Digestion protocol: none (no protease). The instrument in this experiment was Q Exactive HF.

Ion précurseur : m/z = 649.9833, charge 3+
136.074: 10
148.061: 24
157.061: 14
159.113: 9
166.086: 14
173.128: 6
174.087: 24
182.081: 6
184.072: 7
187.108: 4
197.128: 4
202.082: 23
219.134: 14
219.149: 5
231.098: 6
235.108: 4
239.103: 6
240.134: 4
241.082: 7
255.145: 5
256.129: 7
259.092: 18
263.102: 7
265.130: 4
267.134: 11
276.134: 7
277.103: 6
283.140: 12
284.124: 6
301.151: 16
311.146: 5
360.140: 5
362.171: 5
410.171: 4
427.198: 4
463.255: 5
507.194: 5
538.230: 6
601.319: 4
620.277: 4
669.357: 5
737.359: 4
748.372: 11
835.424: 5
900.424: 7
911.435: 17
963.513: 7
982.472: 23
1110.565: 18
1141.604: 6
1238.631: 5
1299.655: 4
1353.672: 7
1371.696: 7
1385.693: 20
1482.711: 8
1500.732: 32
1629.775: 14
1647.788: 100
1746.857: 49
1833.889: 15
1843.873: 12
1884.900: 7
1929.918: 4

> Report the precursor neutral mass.
Applying (m/z − 1.00728) × 3 yields 1946.928 Da.

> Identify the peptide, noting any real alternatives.
NSVFDFQKAYKLTEEE
Est. probability: 99%

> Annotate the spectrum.
ion	m/z
imm. Y	136.074
y1	148.061
internal-SV-CO	159.113
a2	174.087
b2-H2O	184.072
internal-SV	187.108
b2	202.082
internal-TE	231.098
internal-AY	235.108
y2-H2O	259.092
internal-FD	263.102
internal-FQ	276.134
y2	277.103
b3-H2O	283.140
b3-NH3	284.124
b3	301.151
internal-TEE	360.140
internal-VFD	362.171
internal-FDF	410.171
y4	507.194
internal-FDFQ	538.230
y5	620.277
y6	748.372
y7	911.435
y8	982.472
y9	1110.565
y10	1238.631
y11	1385.693
y12-H2O	1482.711
y12	1500.732
y13-H2O	1629.775
y13	1647.788
y14	1746.857
y15	1833.889

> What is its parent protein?
Deoxyribonuclease gamma (DNASE1L3, Q13609, Homo sapiens), residues 252 to 267.

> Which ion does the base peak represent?
The identity of the m/z 1647.788 peak is y13: the last 13 residues (FDFQKAYKLTEEE), charge 1+.

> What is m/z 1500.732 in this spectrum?
The peak at m/z 1500.732 is y12: the last 12 residues (DFQKAYKLTEEE), charge 1+.